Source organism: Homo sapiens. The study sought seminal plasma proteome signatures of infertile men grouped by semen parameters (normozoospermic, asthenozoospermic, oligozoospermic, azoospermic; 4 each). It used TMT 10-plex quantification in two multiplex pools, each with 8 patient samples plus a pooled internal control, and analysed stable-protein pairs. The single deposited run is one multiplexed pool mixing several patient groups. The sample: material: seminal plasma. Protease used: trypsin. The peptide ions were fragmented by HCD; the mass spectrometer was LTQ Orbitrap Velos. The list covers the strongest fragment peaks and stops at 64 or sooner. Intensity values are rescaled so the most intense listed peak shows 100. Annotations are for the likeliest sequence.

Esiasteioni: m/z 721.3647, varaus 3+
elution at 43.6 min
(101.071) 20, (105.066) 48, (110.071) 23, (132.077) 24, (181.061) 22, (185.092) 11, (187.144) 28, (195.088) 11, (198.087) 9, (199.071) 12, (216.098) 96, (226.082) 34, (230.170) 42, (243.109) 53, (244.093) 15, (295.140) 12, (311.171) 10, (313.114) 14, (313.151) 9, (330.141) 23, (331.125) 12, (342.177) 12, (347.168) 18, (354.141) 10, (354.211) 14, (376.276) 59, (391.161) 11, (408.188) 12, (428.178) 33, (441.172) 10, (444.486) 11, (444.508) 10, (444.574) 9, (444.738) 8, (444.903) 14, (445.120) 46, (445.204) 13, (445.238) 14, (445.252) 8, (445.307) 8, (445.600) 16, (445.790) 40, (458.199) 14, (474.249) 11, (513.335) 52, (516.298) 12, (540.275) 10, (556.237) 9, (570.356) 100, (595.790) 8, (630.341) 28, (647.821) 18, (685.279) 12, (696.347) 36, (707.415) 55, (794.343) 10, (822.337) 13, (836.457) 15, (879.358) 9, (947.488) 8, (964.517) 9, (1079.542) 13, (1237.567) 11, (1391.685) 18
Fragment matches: y(1) at 376.276 | y(2) at 513.335 | y(3) at 570.356 | y(4) at 707.415 | y(4)++ at 354.211 | y(5) at 836.457 | y(6) at 964.517 | y(7) at 1079.542 | y(7)++ at 540.275 | y(9)++ at 647.821 | y(10) at 1391.685 | y(10)++ at 696.347 | b(2) at 216.098 | b(3) at 330.141 | b(4) at 458.199 | y(6)-NH3 at 947.488 | y(6)-NH3++ at 474.249 | y(8)-NH3++ at 595.790 | b(2)-H2O at 198.087 | b(2)-NH3 at 199.071 | b(3)-NH3 at 313.114 | b(4)-NH3 at 441.172 | int PS at 185.092 | int HG at 195.088 | int QN at 243.109 | int QD at 244.093 | int PSQ-H2O at 295.140 | int PSQ at 313.151 | int SQD at 331.125 | int NQV at 342.177 | int PSQD at 428.178 | int PSQDQ at 556.237 | int PSQDQE at 685.279 | imm Q at 101.071 | imm H at 110.071 | tag ion at 230.170
ID: SQNQVTIPSQDQEHGHK(tmt)
Estimated confidence: very strong
Modifications: a TMT 6/10/11-plex tag on K17
Chemical formula: C87[13C]4H145N28[15N]O32
Explained intensity: 64%
Precursor neutral mass: 2161.072 Da